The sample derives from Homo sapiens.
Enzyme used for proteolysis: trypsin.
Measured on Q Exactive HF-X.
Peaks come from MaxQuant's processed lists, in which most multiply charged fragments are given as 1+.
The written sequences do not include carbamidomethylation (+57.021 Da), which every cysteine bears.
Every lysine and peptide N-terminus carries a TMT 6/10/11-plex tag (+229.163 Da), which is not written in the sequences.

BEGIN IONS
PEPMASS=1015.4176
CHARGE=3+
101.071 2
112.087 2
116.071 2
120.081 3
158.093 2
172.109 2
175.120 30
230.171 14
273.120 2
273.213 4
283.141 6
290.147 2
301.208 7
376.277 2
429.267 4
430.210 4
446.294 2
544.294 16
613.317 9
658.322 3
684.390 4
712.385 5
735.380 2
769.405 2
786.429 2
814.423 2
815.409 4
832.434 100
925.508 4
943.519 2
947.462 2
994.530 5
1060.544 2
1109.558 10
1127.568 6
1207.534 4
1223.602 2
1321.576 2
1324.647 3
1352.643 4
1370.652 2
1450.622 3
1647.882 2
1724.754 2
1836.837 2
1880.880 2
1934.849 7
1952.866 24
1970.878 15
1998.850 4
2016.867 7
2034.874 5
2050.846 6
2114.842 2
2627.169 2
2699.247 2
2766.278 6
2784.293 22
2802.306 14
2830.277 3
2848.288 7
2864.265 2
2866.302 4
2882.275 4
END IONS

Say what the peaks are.
mz,ion
175.120,y1
290.147,y2
735.380,y6
832.434,y7
947.462,y8
1060.544,y9
301.208,b1
429.267,b2
544.294,b3
158.093,y1-NH3
273.120,y2-NH3
814.423,y7-H2O
815.409,y7-NH3
613.317,b4-H3PO4
712.385,b5-H3PO4
769.405,b6-H3PO4
925.508,b7-H3PO4
1207.534,b9-H3PO4
1321.576,b10-H3PO4
1450.622,b11-H3PO4
2114.842,b16-H3PO4
273.213,a1
283.141,int PGQ
430.210,int PGQF
658.322,int PGQFID
101.071,imm Q
112.087,imm R-NH3
120.081,imm F
230.171,cleaved tag

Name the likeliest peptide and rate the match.
AQDS[Phospho]VGRS[Phospho]DNEM[Oxidation]CELDPGQFIDR (0.99)

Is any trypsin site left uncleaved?
1 left uncut: after R7.